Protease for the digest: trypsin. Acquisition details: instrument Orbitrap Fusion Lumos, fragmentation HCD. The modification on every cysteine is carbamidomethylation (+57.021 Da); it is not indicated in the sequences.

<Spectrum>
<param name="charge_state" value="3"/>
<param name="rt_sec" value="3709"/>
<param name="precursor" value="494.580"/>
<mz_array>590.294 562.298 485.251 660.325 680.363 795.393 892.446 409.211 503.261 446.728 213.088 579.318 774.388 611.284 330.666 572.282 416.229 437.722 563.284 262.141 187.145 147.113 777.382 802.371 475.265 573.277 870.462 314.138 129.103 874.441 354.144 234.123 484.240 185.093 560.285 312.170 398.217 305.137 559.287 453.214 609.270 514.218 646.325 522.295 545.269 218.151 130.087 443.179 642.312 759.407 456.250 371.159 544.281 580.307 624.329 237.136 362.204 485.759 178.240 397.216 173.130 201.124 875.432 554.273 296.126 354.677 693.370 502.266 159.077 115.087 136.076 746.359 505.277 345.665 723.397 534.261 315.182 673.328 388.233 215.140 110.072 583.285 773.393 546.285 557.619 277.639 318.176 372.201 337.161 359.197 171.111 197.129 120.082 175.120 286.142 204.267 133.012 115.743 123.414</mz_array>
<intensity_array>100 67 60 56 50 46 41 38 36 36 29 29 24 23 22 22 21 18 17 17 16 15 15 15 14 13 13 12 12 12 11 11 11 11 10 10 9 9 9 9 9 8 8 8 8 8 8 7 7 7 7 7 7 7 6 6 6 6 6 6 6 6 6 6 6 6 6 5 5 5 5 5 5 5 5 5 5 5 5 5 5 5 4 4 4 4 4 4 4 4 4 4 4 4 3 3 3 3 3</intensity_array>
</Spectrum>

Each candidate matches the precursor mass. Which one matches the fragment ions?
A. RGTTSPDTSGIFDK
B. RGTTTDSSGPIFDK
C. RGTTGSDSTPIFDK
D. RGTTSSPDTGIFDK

Pick D, RGTTSSPDTGIFDK. Matched b and y ions stand at 8 for A, 6 for B, 7 for C and 14 for D.

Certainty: secure, 99%
Peaks accounted for: 147.113 -> y1 +K; 262.141 -> y2 +D; 409.211 -> y3 +F; 522.295 -> y4 +I; 579.318 -> y5 +G; 680.363 -> y6 +T; 795.393 -> y7 +D; 892.446 -> y8 +P; 446.728 -> y8++; 315.182 -> b3 +RGT; 416.229 -> b4 +T; 503.261 -> b5 +S; 590.294 -> b6 +S; 802.371 -> b8 +PD; 129.103 -> y1-H2O; 130.087 -> y1-NH3; 777.382 -> y7-H2O; 874.441 -> y8-H2O; 437.722 -> y8-H2O++; 398.217 -> b4-H2O; 485.251 -> b5-H2O; 572.282 -> b6-H2O; 388.233 -> a4; 475.265 -> a5; 562.298 -> a6; 159.077 -> int GT; 185.093 -> int SP; 213.088 -> int PD; 296.126 -> int PDT-H2O; 314.138 -> int PDT; 371.159 -> int PDTG; 484.240 -> int PDTGI; 120.082 -> Imm-F